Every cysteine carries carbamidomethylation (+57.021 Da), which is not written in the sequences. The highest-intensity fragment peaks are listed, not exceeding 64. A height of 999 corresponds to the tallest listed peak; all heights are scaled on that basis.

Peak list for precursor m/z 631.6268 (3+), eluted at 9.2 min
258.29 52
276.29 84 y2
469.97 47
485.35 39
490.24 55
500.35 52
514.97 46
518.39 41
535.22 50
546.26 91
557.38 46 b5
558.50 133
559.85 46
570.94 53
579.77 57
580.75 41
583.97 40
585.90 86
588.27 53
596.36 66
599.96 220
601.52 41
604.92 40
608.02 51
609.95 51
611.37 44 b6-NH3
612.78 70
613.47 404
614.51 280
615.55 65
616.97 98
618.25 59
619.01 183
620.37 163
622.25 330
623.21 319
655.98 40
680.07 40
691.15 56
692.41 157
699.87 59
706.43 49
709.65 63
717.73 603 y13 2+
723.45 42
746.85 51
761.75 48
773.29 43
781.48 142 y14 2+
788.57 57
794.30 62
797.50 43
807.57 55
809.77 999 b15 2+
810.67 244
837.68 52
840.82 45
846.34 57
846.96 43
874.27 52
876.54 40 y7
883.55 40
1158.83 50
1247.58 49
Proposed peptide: AMEKPASTNSDDVRDEK (secure, 99%)
Calculated monoisotopic mass: 1891.8582 Da
Share of listed intensity explained: 28%
Protein match: Glucose-6-phosphate 1-dehydrogenase (G6PD, P11413)
Species: Homo sapiens
Measured neutral mass: 1891.859 Da
Order not shown by the fragments: A1-E3, A6-S10, D11-D15, E16-K17

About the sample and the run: Organism(s): Homo sapiens. Recorded for this sample: strain: HEK293T; material: Flag-immunopurified G6PD from cells; genotype: G6PD site-specific acetyl-lysine K432; extract: in-gel trypsin digest of G6PD band. Protein digestion was performed with trypsin. The spectra come from LTQ Orbitrap, and fragmentation was by CID. Fragment tolerance: 0.5 m/z.